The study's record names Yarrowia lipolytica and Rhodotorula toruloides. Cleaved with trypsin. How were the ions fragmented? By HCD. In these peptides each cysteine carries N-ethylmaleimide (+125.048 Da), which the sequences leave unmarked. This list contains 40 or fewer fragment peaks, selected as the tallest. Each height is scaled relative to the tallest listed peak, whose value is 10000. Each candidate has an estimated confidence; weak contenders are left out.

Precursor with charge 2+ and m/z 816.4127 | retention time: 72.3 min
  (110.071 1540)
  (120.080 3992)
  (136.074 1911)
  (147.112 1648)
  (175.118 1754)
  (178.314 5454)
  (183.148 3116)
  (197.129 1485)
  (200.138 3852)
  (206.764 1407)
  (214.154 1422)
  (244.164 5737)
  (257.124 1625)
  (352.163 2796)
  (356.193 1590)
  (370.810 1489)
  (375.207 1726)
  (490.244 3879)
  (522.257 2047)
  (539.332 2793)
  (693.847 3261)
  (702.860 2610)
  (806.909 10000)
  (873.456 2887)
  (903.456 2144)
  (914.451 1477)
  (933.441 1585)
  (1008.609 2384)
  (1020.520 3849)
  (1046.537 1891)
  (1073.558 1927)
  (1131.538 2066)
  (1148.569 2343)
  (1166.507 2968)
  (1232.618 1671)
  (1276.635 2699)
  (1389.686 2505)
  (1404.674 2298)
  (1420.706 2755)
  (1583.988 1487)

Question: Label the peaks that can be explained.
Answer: 120.08 is F immonium; 147.11 is y1; 200.14 is a2; 244.16 is y2; 356.19 is b3; 375.21 is y3; 693.85 is y12-18(2+); 702.86 is y12(2+); 873.46 is y8; 1020.52 is y9; 1131.54 is y10-17; 1148.57 is y10; 1276.64 is y11; 1404.67 is y12

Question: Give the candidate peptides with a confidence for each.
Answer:
#1 NLQQQFENLAAMPK: 99%